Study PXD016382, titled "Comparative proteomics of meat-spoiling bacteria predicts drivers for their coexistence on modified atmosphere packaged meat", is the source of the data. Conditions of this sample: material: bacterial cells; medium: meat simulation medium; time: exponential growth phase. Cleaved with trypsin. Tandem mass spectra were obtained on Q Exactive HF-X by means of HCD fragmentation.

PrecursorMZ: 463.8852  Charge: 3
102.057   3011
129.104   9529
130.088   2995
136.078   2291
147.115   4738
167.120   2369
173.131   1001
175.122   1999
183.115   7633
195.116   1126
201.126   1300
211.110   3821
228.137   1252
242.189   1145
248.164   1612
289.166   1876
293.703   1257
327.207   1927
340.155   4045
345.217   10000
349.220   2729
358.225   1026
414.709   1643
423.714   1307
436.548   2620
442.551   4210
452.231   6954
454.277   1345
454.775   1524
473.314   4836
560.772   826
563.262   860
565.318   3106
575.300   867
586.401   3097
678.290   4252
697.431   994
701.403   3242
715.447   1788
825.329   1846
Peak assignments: 175.12 -> y1, 289.17 -> y2, 452.23 -> y3, 565.32 -> y4, 136.08 -> b2^2+, 563.26 -> b4, 678.29 -> b5, 825.33 -> b6, 442.55 -> precursor-64^3+, 102.06 -> immonium E
First choice: NRYEDM(+15.99)IYNR, probability 0.99
Mods: oxidation on M6; Formula: C58H88N18O20S; Precursor mass error: +14.0 ppm; Intensity explained: 27%; Neutral mass: 1388.634 Da